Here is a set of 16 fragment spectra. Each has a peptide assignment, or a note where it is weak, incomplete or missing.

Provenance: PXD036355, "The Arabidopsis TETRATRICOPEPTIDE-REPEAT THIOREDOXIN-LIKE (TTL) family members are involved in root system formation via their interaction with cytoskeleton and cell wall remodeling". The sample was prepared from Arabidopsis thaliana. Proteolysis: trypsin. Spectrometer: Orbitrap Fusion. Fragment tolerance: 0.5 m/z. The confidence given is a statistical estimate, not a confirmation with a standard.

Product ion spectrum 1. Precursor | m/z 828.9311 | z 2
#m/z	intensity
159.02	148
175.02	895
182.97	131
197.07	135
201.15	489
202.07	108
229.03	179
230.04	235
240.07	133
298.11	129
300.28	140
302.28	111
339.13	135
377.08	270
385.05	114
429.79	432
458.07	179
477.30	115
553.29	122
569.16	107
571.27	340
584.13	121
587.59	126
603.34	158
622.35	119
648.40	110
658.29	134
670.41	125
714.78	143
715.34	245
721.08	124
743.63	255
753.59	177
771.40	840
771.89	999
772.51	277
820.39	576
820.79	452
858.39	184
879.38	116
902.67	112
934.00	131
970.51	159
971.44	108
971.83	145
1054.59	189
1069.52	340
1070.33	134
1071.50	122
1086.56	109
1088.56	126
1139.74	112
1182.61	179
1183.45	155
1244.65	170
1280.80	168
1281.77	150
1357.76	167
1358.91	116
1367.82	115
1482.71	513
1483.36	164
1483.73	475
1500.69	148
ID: DITQLVEVRPESDR [99%]
PTMs: none
Intensity explained: 47%
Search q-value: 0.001
Ion assignments: 175.02 y_1+, 201.15 a_2+, 229.03 b_2+, 377.08 y_3+, 429.79 y_7++, 458.07 b_4+, 553.29 b_5-H2O+, 571.27 b_5+, 603.34 y_5+, 670.41 b_6+, 714.78 y_12++, 771.89 y_13++, 820.79 prec-NH3++, 858.39 y_7+, 1054.59 b_9+, 1069.52 y_9-NH3+, 1070.33 y_9-NH3+ iso1, 1086.56 y_9+, 1182.61 y_10-NH3+, 1183.45 y_10-NH3+ iso1, 1367.82 b_12+, 1482.71 b_13+

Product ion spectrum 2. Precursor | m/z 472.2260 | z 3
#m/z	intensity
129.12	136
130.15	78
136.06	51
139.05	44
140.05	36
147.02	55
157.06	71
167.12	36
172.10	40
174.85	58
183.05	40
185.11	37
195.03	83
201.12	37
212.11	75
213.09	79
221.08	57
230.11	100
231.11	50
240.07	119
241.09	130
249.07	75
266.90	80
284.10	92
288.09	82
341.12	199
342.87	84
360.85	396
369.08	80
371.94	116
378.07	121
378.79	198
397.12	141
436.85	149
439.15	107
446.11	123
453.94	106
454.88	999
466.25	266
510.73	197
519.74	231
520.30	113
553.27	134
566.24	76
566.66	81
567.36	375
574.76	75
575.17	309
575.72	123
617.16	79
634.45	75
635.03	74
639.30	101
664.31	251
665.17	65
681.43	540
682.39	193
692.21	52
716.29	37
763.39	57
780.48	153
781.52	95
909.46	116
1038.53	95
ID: M[Oxidation]TQEEVNTYRK [99%]
PTMs: oxidation on M1
Intensity explained: 43%
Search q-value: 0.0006
Ion assignments: 129.12 y_1-H2O+, 136.06 imm(Y), 147.02 y_1+, 221.08 a_2+, 249.07 b_2+, 454.88 y_7++, 466.25 y_3+ or b_8-H2O++, 519.74 y_8++, 567.36 y_4+, 617.16 b_5-H2O+, 634.45 y_10++, 681.43 y_5+, 682.39 y_5+ iso1, 716.29 b_6-H2O+, 763.39 y_6-NH3+, 780.48 y_6+, 781.52 y_6+ iso1, 909.46 y_7+, 1038.53 y_8+

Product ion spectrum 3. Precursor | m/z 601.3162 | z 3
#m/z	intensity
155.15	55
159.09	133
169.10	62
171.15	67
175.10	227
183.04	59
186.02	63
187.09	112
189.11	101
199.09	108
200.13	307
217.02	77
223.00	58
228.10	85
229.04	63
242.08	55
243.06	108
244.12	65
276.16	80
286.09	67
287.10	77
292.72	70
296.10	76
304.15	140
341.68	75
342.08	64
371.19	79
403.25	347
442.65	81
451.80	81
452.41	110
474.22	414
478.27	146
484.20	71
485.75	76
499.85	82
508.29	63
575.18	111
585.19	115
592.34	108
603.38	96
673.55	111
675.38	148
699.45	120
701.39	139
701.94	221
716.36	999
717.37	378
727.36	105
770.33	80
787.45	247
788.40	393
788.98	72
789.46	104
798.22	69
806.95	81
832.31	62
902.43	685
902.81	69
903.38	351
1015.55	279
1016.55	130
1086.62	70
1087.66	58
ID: NIIHFYNLANQAVER [99%]
PTMs: none
Intensity explained: 57%
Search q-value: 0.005
Ion assignments: 175.10 y_1+, 200.13 a_2+, 228.10 b_2+, 286.09 y_2-H2O+, 287.10 y_2-NH3+, 304.15 y_2+, 403.25 y_3+, 451.80 b_7++, 474.22 y_4+, 478.27 b_4+, 585.19 y_5-NH3+, 716.36 y_6+, 717.37 y_6+ iso1, 770.33 y_7-NH3+ or b_6-H2O+, 787.45 y_7+, 788.40 b_6+, 902.43 b_7+, 1015.55 b_8+, 1016.55 b_8+ iso1, 1086.62 b_9+, 1087.66 b_9+ iso1

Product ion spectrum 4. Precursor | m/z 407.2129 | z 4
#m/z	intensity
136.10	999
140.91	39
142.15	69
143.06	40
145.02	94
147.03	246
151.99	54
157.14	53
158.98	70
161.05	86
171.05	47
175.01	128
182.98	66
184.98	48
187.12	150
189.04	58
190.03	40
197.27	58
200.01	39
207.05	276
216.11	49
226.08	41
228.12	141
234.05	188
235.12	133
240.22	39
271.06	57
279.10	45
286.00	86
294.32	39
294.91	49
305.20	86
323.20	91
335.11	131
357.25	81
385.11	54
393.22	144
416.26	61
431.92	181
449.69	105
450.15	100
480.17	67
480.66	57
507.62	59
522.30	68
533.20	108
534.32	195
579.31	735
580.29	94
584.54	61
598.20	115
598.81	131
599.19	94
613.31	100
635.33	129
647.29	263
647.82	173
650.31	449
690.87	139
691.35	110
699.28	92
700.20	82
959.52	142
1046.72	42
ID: SGTSPKRWIYDTSK [99%]
PTMs: none
Intensity explained: 33%
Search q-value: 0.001
Ion assignments: 136.10 imm(Y), 145.02 b_2+, 147.03 y_1+, 158.98 imm(W), 216.11 y_2-H2O+, 228.12 b_3-H2O+, 234.05 y_2+, 335.11 y_3+, 450.15 y_4+, 598.81 y_9++, 613.31 y_5+, 647.29 y_10++, 690.87 y_11++

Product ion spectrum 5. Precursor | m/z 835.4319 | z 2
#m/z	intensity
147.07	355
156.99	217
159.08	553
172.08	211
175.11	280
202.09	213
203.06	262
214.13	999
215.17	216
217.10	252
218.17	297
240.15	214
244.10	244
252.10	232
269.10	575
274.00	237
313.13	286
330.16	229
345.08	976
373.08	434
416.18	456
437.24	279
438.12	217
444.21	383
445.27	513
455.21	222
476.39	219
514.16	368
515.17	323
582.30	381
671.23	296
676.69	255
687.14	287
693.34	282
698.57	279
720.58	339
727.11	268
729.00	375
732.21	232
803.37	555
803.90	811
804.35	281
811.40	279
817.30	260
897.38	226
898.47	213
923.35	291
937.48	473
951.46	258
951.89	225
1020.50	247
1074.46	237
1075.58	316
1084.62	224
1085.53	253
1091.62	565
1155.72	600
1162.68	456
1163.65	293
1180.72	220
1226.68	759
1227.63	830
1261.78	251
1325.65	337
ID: AAAMVAAM[Oxidation]NLQHNLAK [99%]
PTMs: oxidation on M8
Intensity explained: 34%
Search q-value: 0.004
Ion assignments: 147.07 y_1+, 214.13 b_3+, 218.17 y_2+, 313.13 y_3-H2O+, 345.08 b_4+, 416.18 a_5+, 444.21 b_5+, 445.27 y_4+, 582.30 y_5+, 693.34 y_6-NH3+, 729.00 y_13++, 937.48 y_8+, 1084.62 y_9+, 1155.72 y_10+, 1226.68 y_11+, 1325.65 y_12+

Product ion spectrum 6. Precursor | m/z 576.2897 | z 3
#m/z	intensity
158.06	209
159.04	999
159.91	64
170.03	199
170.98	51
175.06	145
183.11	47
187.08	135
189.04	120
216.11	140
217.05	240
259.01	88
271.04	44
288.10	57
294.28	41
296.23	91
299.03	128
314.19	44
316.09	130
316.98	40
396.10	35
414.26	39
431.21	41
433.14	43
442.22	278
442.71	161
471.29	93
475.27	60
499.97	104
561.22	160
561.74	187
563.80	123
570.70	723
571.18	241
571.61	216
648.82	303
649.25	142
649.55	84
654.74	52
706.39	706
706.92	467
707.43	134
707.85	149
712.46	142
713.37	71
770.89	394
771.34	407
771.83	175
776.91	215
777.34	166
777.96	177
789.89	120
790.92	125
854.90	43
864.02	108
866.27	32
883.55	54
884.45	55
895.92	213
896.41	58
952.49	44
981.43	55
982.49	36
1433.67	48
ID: WEDAVKDYEFLRR [99%]
PTMs: none
Intensity explained: 48%
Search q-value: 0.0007
Ion assignments: 158.06 y_1-NH3+, 159.04 imm(W), 175.06 y_1+, 216.11 b_3++, 288.10 a_2+, 296.23 y_4++, 314.19 y_2-NH3+, 316.09 b_2+, 431.21 b_3+, 442.22 y_6++, 471.29 y_11+++, 499.97 y_7++, 563.80 y_8++, 570.70 prec-H2O+++, 648.82 y_10++, 706.39 y_11++, 771.34 y_12++, 776.91 b_12++, 883.55 y_6+, 981.43 y_7-NH3+, 982.49 y_7-NH3+ iso1

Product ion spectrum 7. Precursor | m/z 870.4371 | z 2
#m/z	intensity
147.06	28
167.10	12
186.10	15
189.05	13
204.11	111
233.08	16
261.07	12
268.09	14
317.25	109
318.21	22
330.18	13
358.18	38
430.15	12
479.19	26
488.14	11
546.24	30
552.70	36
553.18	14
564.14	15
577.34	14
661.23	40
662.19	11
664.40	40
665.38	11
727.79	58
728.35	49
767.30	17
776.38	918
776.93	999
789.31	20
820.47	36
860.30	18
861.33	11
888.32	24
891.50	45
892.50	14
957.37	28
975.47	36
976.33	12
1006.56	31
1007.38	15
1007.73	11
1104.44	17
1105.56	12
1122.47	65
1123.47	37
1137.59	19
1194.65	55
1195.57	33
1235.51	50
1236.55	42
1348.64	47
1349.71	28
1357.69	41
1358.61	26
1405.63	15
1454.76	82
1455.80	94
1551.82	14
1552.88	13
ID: TSPPYGMDAGVSFILGK [99%]
PTMs: none
Intensity explained: 47%
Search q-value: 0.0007
Ion assignments: 147.06 y_1+, 189.05 b_2+, 204.11 y_2+, 268.09 b_3-H2O+, 317.25 y_3+, 546.24 b_5+, 577.34 y_5+, 664.40 y_6+, 665.38 y_6+ iso1, 727.79 y_14++, 776.38 y_15++, 820.47 y_8+, 891.50 y_9+, 892.50 y_9+ iso1, 1006.56 y_10+, 1007.38 y_10+ iso1, 1194.65 y_12+, 1195.57 y_12+ iso1, 1357.69 y_13+, 1358.61 y_13+ iso1, 1405.63 b_14-H2O+, 1454.76 y_14+

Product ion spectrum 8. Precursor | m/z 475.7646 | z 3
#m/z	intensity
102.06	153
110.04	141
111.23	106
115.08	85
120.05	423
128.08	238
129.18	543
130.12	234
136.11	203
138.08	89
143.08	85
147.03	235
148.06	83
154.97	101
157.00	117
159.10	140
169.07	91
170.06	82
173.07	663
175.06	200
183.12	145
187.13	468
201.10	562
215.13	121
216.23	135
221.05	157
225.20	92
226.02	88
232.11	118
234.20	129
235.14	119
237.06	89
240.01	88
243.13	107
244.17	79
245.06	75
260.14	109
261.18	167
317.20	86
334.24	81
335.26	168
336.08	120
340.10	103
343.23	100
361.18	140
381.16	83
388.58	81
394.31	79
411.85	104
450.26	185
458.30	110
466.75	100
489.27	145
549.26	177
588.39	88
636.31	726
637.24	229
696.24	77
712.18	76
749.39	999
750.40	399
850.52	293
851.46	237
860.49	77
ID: not identified

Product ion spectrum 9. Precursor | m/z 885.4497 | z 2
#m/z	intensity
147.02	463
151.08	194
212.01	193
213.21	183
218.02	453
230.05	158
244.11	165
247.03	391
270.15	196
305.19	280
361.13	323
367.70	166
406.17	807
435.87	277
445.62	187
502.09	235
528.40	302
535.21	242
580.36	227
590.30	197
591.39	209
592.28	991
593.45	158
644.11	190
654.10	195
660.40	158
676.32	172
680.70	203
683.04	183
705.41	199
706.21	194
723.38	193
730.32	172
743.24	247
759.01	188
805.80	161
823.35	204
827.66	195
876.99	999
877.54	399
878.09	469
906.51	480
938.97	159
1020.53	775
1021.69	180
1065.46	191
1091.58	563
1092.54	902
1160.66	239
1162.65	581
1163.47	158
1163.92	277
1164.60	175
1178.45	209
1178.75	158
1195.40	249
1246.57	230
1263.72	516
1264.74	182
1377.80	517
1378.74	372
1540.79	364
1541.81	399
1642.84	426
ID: VSGFAKVDLC[Carbamidomethyl]TGEMKK [30%]
Ion assignments: 147.02 y_1+, 244.11 b_3+, 406.17 y_3+, 535.21 y_4+, 590.30 b_6+, 592.28 y_5+, 593.45 y_5+ iso1, 676.32 y_6-NH3+, 683.04 b_13++, 1160.66 b_11-H2O+, 1178.45 b_11+

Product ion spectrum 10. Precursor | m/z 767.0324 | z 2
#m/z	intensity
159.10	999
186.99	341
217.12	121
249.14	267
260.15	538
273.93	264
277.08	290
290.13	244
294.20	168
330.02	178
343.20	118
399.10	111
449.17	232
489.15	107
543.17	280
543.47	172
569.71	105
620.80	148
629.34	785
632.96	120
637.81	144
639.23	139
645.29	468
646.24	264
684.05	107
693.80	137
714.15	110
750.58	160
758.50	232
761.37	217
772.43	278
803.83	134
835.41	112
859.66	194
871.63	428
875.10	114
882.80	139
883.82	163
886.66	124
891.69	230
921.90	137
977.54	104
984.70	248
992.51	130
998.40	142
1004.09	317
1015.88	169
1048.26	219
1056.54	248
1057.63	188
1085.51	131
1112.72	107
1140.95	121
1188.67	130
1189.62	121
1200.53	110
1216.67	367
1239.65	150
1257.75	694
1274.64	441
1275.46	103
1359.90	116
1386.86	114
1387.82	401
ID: unassigned

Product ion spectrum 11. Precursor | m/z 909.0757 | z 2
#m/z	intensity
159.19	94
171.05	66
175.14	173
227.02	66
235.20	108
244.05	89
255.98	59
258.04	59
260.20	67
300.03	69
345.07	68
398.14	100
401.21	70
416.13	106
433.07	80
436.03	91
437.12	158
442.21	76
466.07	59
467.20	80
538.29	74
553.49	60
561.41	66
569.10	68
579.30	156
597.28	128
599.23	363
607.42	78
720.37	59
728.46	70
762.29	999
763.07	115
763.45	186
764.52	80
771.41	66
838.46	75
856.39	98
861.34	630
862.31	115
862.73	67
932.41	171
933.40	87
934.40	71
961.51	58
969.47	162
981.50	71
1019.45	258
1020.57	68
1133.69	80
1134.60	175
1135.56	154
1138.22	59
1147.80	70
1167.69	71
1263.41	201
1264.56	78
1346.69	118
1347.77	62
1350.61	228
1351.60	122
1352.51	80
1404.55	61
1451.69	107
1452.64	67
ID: no peptide assigned

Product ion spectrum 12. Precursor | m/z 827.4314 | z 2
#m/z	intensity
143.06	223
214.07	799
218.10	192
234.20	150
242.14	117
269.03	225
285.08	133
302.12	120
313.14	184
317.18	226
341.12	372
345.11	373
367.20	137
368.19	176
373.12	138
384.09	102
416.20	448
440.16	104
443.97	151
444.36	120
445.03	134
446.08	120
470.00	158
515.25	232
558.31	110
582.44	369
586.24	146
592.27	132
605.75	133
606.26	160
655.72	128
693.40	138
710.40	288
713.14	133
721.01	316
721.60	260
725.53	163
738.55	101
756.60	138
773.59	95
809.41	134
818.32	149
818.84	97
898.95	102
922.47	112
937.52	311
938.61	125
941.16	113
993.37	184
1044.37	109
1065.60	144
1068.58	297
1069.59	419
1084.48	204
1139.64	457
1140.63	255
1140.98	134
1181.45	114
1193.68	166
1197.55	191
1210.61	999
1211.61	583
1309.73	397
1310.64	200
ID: AAAMVAAMNLQHNLAK [99%]
PTMs: none
Intensity explained: 59%
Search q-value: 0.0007
Ion assignments: 143.06 b_2+, 214.07 b_3+, 218.10 y_2+, 313.14 y_3-H2O+, 317.18 a_4+, 345.11 b_4+, 416.20 a_5+, 444.36 b_5+, 515.25 b_6+, 558.31 a_7+, 582.44 y_5+, 586.24 b_7+, 605.75 y_11++ or b_12++, 693.40 y_6-NH3+, 710.40 y_6+, 721.01 y_13++, 756.60 y_14++, 818.32 prec-H2O++, 937.52 y_8+, 938.61 y_8+ iso1, 1068.58 y_9+, 1139.64 y_10+, 1140.63 y_10+ iso1, 1210.61 y_11+, 1211.61 y_11+ iso1, 1309.73 y_12+, 1310.64 y_12+ iso1

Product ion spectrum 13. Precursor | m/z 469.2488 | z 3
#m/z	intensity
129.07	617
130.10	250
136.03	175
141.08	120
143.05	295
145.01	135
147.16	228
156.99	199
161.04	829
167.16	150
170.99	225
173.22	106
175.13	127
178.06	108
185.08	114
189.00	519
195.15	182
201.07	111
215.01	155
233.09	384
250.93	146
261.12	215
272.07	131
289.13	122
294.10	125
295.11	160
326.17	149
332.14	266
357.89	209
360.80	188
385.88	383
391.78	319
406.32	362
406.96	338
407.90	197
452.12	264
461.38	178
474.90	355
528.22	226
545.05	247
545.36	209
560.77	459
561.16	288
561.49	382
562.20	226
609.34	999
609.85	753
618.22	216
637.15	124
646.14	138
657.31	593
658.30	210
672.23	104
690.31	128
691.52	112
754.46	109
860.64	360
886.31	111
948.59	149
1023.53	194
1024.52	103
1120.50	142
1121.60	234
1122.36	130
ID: none found

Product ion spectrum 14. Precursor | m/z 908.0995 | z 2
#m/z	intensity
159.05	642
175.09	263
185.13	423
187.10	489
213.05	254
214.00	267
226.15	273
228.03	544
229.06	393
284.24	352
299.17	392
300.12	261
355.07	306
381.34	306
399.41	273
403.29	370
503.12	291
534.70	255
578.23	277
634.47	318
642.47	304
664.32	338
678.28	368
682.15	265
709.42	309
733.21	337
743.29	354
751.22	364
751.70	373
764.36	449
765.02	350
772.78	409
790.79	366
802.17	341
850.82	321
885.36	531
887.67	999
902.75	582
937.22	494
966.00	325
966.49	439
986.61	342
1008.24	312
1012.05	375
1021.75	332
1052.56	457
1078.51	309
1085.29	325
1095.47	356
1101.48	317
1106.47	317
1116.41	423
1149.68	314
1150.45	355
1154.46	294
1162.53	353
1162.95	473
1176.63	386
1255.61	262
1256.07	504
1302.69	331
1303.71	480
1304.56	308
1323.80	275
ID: no confident match

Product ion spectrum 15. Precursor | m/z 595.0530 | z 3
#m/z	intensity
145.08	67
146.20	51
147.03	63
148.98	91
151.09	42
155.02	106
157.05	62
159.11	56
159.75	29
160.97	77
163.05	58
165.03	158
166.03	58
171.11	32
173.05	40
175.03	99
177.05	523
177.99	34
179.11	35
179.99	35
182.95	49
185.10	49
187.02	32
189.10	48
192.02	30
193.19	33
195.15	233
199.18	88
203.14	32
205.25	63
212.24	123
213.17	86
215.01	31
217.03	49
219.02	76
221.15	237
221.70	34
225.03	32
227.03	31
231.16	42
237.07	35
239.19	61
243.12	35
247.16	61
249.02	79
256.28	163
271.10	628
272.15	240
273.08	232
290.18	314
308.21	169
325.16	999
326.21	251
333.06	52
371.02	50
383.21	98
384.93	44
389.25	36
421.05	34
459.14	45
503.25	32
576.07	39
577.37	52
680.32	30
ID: no confident match

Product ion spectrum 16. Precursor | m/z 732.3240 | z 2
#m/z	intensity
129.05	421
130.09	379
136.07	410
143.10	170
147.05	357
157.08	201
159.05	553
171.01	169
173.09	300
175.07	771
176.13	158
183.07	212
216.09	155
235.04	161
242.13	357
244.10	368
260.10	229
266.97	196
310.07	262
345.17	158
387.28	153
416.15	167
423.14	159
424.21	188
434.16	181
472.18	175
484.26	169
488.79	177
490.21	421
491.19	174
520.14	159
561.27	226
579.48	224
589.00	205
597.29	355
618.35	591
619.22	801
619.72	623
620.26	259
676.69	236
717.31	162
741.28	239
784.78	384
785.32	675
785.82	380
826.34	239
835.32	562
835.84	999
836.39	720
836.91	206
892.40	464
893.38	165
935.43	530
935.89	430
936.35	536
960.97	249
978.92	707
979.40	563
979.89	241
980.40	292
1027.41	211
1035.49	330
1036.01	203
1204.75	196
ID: unassigned